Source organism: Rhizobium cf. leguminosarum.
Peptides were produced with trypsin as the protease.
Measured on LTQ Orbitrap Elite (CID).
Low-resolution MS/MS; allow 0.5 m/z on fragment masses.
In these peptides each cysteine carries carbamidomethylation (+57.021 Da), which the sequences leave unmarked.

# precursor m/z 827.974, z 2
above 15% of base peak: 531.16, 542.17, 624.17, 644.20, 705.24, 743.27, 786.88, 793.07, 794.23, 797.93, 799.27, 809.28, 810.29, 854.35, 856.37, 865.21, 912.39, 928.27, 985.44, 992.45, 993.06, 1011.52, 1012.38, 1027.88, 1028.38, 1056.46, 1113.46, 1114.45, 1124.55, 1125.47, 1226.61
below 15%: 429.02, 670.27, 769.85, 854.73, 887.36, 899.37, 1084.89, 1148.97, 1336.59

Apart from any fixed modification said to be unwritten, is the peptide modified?
Nope.

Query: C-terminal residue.
That is lysine (K).

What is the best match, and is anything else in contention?
MLALLGAELVLTEGPK (99%)

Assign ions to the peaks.
b4 or y8(2+) 429.02 | y5 531.16 | b5 542.17 | y6 644.20 | b7 670.27 | y7 743.27 | b8 799.27 | y8 856.37 | b9 912.39 | y9 985.44 | b10 1011.52 | b10 isotope 1012.38 | y10 1056.46 | y11 1113.46 | y11 isotope 1114.45 | b11 1124.55 | b11 isotope 1125.47 | y12 1226.61 | b13-H2O 1336.59

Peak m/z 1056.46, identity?
Peak m/z 1056.46 -> y10: the last 10 residues (AELVLTEGPK), charge 1+.